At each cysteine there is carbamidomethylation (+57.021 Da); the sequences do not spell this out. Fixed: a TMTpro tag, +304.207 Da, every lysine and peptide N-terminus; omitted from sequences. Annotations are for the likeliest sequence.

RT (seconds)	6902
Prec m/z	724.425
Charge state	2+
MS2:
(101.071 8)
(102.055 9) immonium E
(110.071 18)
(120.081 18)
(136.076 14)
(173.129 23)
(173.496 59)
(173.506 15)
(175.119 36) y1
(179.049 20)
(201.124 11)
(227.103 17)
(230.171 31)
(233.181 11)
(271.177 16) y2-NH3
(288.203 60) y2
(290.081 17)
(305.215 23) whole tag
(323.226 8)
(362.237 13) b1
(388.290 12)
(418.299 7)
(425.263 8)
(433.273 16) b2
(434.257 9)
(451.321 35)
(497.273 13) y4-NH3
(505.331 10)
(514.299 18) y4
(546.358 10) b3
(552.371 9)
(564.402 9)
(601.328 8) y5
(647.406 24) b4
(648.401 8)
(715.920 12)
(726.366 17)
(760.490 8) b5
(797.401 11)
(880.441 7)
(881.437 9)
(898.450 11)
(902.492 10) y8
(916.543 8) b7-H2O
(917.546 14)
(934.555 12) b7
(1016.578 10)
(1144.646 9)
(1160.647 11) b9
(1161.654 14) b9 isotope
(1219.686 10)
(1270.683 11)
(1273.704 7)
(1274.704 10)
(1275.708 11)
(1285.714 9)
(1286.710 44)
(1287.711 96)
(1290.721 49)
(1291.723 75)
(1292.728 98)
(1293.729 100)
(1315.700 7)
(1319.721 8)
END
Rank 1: GALTLSSPEIR (confidence 99%)
Molecular formula: C57[13C]7H111N15[15N]2O20
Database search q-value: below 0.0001
Protein: Exosome complex exonuclease RRP44 (Dis3, Q9CSH3)
Protein positions: 628-638
Taxon: Mus musculus
Stretches of unproven order: P8-E9

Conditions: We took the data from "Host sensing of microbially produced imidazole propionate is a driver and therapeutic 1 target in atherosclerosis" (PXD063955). The analysed material came from Mus musculus. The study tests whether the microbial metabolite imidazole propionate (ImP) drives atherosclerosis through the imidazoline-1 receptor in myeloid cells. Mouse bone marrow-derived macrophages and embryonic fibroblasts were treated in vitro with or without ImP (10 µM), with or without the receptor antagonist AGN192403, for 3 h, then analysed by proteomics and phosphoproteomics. The protease used was trypsin. Which instrument and fragmentation? Orbitrap Fusion and HCD.